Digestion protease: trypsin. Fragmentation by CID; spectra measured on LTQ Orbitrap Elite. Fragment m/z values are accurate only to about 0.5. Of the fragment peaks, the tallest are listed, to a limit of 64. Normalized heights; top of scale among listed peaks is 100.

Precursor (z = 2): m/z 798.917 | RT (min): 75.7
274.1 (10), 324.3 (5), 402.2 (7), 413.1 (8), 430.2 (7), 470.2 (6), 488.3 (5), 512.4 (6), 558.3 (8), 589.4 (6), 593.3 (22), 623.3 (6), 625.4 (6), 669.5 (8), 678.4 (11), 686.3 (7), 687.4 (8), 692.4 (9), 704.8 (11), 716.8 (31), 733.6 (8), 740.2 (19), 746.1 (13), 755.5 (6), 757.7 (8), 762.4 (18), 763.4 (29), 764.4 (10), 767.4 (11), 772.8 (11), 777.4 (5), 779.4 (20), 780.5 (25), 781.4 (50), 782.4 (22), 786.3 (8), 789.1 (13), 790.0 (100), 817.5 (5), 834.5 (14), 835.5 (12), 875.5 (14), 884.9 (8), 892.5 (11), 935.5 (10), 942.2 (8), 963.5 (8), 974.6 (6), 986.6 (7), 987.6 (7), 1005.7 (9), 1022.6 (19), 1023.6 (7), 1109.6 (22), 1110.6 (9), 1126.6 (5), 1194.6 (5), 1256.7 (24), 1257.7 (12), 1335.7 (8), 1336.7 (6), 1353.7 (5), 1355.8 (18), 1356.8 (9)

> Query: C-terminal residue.
K = lysine.

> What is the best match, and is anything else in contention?
QIVFSSTAAVYGEPK
Confidence: 0.99
Lower-ranked matches: none found

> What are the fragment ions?
precursor-18^2 at 790.0, y7 or b7 at 763.4, y12 at 1256.7, y11 at 1109.6, y5 at 593.3, y10 at 1022.6, y13 at 1355.8, y8 or b8 at 834.5, y12 13C at 1257.7, y13^2 at 678.4, y9 at 935.5, y11 13C at 1110.6, y6 at 692.4, y13 13C at 1356.8, b5-17 at 558.3, b13-18 at 1335.7, y13-18^2 at 669.5, b10-18 at 986.6, y4 at 430.2, y10 13C at 1023.6, b4-18 at 470.2, b4 at 488.3, b13 at 1353.7, b3-17 at 324.3

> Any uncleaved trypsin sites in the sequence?
Count: 0.

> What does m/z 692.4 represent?
For m/z 692.4, the assignment is y6: the last 6 residues (VYGEPK), charge 1+.